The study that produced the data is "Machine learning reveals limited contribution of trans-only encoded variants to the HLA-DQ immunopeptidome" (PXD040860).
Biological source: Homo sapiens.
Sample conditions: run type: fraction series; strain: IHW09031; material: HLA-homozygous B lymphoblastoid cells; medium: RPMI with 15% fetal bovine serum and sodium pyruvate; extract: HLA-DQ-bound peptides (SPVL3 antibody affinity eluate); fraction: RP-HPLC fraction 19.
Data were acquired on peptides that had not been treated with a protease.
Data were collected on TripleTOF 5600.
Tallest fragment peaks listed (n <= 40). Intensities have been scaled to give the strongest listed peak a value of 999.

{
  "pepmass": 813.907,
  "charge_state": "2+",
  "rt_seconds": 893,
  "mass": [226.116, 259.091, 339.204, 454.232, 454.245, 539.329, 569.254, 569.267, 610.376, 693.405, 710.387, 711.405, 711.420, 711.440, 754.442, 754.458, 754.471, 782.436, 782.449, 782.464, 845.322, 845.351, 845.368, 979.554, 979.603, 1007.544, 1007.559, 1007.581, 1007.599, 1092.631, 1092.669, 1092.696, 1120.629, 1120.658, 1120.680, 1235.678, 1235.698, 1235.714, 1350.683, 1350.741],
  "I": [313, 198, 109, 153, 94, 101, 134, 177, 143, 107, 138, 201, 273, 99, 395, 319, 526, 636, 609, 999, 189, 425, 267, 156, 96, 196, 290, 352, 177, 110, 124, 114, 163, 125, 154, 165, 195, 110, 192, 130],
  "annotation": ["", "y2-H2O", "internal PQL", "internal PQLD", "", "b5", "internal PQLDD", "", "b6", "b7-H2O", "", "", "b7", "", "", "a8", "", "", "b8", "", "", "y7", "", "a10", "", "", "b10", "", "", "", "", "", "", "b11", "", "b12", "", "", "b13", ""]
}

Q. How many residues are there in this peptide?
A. 15 residues long.

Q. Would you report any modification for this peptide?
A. No reportable modification.

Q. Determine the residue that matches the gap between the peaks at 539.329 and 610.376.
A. A difference of 71.047 is observed; it matches alanine (A), residue mass 71.037.

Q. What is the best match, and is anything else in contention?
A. RAPLTATAPQLDDEE
Reliability: 99%